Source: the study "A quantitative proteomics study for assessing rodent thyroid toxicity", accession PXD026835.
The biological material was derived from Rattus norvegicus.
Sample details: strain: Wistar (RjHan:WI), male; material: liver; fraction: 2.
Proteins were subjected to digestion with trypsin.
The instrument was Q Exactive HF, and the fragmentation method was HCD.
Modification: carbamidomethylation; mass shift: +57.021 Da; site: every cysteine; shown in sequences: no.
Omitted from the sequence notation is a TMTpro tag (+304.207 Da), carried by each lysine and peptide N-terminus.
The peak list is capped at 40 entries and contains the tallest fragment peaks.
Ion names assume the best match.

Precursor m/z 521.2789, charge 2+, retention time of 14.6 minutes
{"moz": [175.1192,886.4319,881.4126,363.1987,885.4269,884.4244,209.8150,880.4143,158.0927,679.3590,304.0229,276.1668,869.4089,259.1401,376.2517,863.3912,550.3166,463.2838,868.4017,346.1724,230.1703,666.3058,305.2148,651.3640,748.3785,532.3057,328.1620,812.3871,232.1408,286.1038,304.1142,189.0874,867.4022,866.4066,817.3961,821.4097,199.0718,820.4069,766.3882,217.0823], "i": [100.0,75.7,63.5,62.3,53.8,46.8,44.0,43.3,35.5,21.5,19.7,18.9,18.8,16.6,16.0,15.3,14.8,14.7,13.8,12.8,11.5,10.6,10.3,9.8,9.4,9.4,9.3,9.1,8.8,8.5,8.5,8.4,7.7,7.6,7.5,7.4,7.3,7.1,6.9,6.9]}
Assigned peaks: 158.0927 = y(1)-NH3 | 175.1192 = y(1) | 259.1401 = y(2)-NH3 | 276.1668 = y(2) | 286.1038 = int SSE-H2O | 304.1142 = int SSE | 305.2148 = tag ion | 346.1724 = y(3)-NH3 | 363.1987 = y(3) | 376.2517 = b(1) | 463.2838 = b(2) | 532.3057 = b(3)-H2O | 550.3166 = b(3) | 651.3640 = a(4) | 666.3058 = y(6) | 679.3590 = b(4) | 748.3785 = b(5)-H2O | 766.3882 = b(5)
Possible identities:
1. ASSESTR: 99%
Modifications: only the fixed ones
Calculated mass: 1040.5423 Da
Mass error: +0.9 ppm
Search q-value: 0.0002
Organism: Rattus norvegicus
Measured neutral mass: 1040.543 Da
Stretches of unproven order: none